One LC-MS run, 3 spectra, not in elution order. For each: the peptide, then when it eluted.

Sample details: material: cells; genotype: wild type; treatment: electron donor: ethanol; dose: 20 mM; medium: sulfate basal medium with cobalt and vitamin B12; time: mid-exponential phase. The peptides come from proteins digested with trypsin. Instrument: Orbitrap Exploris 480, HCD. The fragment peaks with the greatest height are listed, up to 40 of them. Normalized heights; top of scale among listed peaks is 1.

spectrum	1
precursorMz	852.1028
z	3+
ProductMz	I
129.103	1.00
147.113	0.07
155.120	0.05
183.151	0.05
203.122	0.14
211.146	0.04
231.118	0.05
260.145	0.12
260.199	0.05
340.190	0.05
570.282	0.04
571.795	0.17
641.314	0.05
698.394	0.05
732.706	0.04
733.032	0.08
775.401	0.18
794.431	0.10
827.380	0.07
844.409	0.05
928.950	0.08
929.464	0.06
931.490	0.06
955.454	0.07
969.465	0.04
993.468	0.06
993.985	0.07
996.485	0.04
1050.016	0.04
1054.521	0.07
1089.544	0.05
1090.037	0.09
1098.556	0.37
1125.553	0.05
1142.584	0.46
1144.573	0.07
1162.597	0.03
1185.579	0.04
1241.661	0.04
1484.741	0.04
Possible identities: {"VMKPLETEAADQVPNHGFAMQLK": "confident"}
Explained peaks: y1-H2O 129.103, y10 1142.584, y20++ 1098.556, y21+++ 775.401, y10++ 571.795, a2 203.122, MK internal 260.145, y7 794.431, y20-NH3++ 1090.037, y17++ 928.950, y1 147.113, y8 931.490, y18++ 993.468, PLE internal 340.190, PL-CO internal 183.151, y10-NH3 1125.553, b2 231.118, y2 260.199, PLETEA internal 641.314, y20-H2O++ 1089.544, b6 698.394, y13 1484.741, y11 1241.661, y20+++ 732.706, PLETE internal 570.282, b11 1185.579, y19++ 1050.016, PL internal 211.146, y21++ 1162.597
tR = 28.7 min

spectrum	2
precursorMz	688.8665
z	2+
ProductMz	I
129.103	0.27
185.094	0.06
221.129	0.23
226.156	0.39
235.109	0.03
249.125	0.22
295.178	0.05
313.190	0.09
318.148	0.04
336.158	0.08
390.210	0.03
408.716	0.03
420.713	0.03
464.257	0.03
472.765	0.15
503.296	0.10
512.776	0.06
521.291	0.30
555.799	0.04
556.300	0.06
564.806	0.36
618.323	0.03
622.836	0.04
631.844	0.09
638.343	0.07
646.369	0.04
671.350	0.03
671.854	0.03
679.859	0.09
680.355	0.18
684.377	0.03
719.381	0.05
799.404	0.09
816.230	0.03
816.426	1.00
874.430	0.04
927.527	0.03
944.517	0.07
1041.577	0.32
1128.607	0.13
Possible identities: {"TFSPKPTDITRN": "confident"}
Explained peaks: y7 816.426, PK internal 226.156, y10++ 564.806, y9 1041.577, y9++ 521.291, a2 221.129, b2 249.125, precursor-NH3++ 680.355, y8++ 472.765, y10 1128.607, y4 503.296, precursor-H2O++ 679.859, y7-NH3 799.404, SPK internal 313.190, b3 336.158, y8 944.517, y11++ 638.343, y9-NH3++ 512.776, y10-NH3++ 556.300, SP internal 185.094, SPK-H2O internal 295.178, b3-H2O 318.148, b8 874.430, y10-H2O++ 555.799, b11++ 622.836, y3 390.210, y7++ 408.716, FS internal 235.109, y5 618.323
tR = 13.8 min

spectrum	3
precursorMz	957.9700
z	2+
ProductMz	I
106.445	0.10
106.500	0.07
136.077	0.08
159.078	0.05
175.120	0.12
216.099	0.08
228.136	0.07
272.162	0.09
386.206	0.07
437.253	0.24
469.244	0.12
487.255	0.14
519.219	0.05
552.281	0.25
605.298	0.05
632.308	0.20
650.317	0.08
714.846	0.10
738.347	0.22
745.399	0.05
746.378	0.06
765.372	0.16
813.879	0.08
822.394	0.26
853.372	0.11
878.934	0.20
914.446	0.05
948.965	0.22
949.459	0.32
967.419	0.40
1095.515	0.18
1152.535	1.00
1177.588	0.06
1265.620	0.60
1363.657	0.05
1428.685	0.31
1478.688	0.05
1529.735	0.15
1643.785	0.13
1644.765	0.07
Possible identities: {"SAINTYLGKNDADDYVR": "confident"}
Explained peaks: y10 1152.535, y11 1265.620, y8 967.419, precursor-NH3++ 949.459, y12 1428.685, y14++ 822.394, y4 552.281, y3 437.253, y6 738.347, precursor-H2O++ 948.965, b6-H2O 632.308, y15++ 878.934, y9 1095.515, y13++ 765.372, y13 1529.735, b5 487.255, y14 1643.785, b5-H2O 469.244, y1 175.120, y7 853.372, y12++ 714.846, b3 272.162, NT internal 216.099, b6 650.317, y14-NH3++ 813.879, Y immonium 136.077, IN internal 228.136, b4 386.206, b11 1177.588, b7-NH3 746.378, b13 1363.657, b7-H2O 745.399, b14 1478.688, y16++ 914.446, b2 159.078
tR = 35.2 min